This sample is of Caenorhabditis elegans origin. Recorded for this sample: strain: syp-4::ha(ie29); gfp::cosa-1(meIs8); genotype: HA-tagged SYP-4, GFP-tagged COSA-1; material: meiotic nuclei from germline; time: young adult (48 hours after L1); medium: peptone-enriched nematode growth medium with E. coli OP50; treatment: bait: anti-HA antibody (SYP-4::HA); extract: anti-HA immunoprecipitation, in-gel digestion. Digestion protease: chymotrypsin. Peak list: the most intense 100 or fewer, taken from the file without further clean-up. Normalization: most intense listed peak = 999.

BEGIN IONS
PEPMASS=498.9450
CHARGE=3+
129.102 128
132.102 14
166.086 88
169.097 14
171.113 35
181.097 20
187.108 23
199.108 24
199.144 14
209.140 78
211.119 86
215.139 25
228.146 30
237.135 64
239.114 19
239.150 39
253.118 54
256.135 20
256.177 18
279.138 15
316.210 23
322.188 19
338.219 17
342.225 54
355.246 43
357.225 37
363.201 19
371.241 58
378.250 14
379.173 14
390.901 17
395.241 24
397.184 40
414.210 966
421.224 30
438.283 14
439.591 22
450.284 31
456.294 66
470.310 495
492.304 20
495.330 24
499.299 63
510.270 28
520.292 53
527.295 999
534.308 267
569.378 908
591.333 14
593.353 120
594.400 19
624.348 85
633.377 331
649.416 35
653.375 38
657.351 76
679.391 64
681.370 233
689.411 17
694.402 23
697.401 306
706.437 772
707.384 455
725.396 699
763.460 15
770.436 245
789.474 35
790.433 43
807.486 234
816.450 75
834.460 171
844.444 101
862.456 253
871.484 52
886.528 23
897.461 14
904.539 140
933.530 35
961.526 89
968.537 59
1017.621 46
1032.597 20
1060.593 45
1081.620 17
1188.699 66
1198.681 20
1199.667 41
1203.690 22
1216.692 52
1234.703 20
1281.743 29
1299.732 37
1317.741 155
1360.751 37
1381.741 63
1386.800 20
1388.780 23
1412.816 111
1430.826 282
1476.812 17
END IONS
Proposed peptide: ARADLPTHVVRM[+15.9949]L
Match confidence: high, 99%
Chemical formula: C64H111N21O18S
Calculated mass: 1493.8137 Da
Mass error: -0.3 ppm
Share of listed intensity explained: 78%
Bond coverage: 10 of 12
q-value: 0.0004
From protein: Probable citrate synthase, mitochondrial (cts-1, P34575)
Location: 145-157
Peak labels: 132.102 y1, 279.138 y2, 534.308 y4, 633.377 y5, 770.436 y6, 871.484 y7, 968.537 y8, 1081.620 y9, 228.146 b2, 414.210 b4, 527.295 b5, 624.348 b6, 725.396 b7, 363.201 b7 2+, 862.456 b8, 961.526 b9, 1060.593 b10, 1216.692 b11, 215.139 y2-CH4SO, 371.241 y3-CH4SO, 470.310 y4-CH4SO, 569.378 y5-CH4SO, 706.437 y6-CH4SO, 807.486 y7-CH4SO, 904.539 y8-CH4SO, 1017.621 y9-CH4SO, 1203.690 y11-CH4SO, 211.119 b2-NH3, 397.184 b4-NH3, 510.270 b5-NH3, 707.384 b7-H2O, 844.444 b8-H2O, 1198.681 b11-H2O, 1199.667 b11-NH3, 1299.732 b12-CH4SO, 499.299 a5, 697.401 a7, 834.460 a8, 933.530 a9, 1032.597 a10, 1188.699 a11, 171.113 int(PT-CO), 181.097 int(PT-H2O), 199.108 int(PT), 199.144 int(VV), 209.140 int(HV-CO), 237.135 int(HV), 239.114 int(TH), 256.177 int(VR), 355.246 int(VVR), 492.304 int(HVVR)